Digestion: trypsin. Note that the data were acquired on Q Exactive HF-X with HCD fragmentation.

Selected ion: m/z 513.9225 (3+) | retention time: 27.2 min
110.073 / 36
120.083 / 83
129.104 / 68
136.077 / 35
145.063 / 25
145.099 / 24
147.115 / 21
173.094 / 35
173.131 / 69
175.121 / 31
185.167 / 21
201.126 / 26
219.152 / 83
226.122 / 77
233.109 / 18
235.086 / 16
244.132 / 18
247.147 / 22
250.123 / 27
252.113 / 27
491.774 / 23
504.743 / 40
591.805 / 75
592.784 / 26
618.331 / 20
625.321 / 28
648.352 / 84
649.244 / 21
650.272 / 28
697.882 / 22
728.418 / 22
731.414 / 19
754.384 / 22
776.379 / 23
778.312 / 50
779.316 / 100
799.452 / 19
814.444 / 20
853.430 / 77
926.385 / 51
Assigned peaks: 175.121: y1 +R | 618.331: y5 | 731.414: y6 +L | 252.113: b2 +NH | 814.444: y7-CH4SO | 235.086: b2-NH3 | 110.073: imm H
Proposed sequence: NHTATHM(ox)LDQSLR (90%)
Molecular formula: C62H102N22O22S
Calculated monoisotopic mass: 1538.7260 Da
Intensity explained: 11%
Bond coverage: 4 of 12
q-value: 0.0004
Residues the ladder does not order: N1-H2, T3-M7, D9-L12